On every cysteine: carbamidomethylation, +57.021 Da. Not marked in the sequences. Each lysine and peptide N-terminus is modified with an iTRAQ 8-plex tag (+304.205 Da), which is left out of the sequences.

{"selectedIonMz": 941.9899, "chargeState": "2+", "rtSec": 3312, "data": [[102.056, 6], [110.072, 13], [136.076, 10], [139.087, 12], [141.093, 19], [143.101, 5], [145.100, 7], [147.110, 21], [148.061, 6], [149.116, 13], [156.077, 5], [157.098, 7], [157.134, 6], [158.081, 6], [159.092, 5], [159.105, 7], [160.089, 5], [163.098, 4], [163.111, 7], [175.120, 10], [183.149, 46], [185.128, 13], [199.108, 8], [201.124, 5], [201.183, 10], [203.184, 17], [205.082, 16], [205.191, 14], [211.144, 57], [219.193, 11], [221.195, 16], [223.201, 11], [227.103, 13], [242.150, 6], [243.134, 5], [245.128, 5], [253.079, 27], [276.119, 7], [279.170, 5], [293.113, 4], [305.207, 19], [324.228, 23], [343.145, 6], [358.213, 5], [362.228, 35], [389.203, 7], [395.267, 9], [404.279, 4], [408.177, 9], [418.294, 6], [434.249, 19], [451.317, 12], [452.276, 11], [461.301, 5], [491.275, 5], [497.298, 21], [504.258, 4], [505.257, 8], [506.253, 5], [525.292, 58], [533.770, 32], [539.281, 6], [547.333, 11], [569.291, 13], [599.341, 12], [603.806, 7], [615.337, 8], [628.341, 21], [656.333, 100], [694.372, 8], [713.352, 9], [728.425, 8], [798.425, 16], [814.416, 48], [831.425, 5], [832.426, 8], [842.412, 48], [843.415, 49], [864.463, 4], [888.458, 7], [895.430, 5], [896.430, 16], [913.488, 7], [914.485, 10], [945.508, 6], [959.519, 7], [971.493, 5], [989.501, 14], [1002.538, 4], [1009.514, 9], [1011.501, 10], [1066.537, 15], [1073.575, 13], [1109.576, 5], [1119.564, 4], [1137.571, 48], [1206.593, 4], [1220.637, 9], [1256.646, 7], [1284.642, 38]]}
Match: EIM(+15.99)SDLGAFPIIAGE
Reliability: confident
Next best: n/a
Modifications: oxidation on M3
Molecular formula: C77[13C]7H135N18[15N]O27S
Explained intensity: 19%
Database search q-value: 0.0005
Protein's organism: Penaeus vannamei
Specificity: one end was not made by the enzyme
Order not shown by the fragments: S4-D5, P10-I11
Interpreted peaks: 102.056: Imm-E, 148.061: y1, 205.082: y2, 276.119: y3, 389.203: y4, 434.249: b1, 547.333: b2, 599.341: y6, 694.372: b3, 896.430: b5, 1002.538: b7-64, 1009.514: b6, 1066.537: b7, 1073.575: b8-64, 1109.576: a8, 1119.564: b8-18, 1137.571: b8, 1220.637: b9-64, 1256.646: a9, 1284.642: b9

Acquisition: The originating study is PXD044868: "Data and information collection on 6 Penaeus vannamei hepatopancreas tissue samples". The sample under study is from Penaeus vannamei. Conditions of this sample: material: hepatopancreas; treatment: white spot syndrome virus infection; time: 12 h post infection. The digesting enzyme was trypsin. The spectra were recorded on Q Exactive HF.